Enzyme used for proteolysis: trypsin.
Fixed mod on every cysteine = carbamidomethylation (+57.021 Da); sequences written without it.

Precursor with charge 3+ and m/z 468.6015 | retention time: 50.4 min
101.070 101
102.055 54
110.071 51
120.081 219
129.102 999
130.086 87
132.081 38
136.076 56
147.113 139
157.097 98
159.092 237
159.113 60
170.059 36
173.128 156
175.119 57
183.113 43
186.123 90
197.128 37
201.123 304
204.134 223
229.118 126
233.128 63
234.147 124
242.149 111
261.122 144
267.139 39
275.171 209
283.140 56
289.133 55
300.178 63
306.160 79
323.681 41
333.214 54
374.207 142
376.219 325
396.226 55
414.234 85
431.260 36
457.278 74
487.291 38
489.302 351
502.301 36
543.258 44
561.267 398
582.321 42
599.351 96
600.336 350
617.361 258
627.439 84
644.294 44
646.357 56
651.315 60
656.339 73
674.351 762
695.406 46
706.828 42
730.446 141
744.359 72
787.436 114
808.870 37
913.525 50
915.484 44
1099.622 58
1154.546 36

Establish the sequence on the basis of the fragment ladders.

Charge 3+ and m/z 468.6015 put the neutral mass of the precursor at 1402.783 Da.

Start at 19.018 (water plus a proton) and follow the y series from the C-terminus:
y1 147.113: +128.095 = K
y2 204.134: +57.021 = G
y3 275.171: +71.037 = A
y4 376.219: +101.048 = T
y5 489.302: +113.083 = L/I
y6 617.361: +128.059 = Q
y7 730.446: +113.085 = L/I
From the final y ion to the whole peptide (MH+): 673.34 = an open gap

For the b series, read from the N-terminus and start from a proton (1.007):
b(n) 561.267: +560.260 = an open gap
b(n) 674.351: +113.084 = L/I
b(n) 787.436: +113.085 = L/I

These singly charged ions give only part of the sequence: [gap 560.260]LLQLTAGK. Any L could be I.

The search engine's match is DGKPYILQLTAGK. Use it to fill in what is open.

560.260: DGKPY, 560.259 by calculation
Total: 1402.782 Da calculated, 1402.783 Da from the precursor.

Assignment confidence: almost certain, 99%
Labelled peaks: 147.113 -> y1; 204.134 -> y2; 275.171 -> y3; 376.219 -> y4; 489.302 -> y5; 617.361 -> y6; 730.446 -> y7; 561.267 -> b5; 674.351 -> b6; 787.436 -> b7; 129.102 -> y1-18; 130.086 -> y1-17; 186.123 -> y2-18; 599.351 -> y6-18; 600.336 -> y6-17; 300.178 -> y6-18^2; 283.140 -> b3-18; 543.258 -> b5-18; 656.339 -> b6-18; 646.357 -> a6; 233.128 -> internal-PY-28; 242.149 -> internal-LQ; 261.122 -> internal-PY; 374.207 -> internal-PYI; 414.234 -> internal-QLTA; 487.291 -> internal-PYIL; 502.301 -> internal-KPYI; 101.070 -> Q immonium; 136.076 -> Y immonium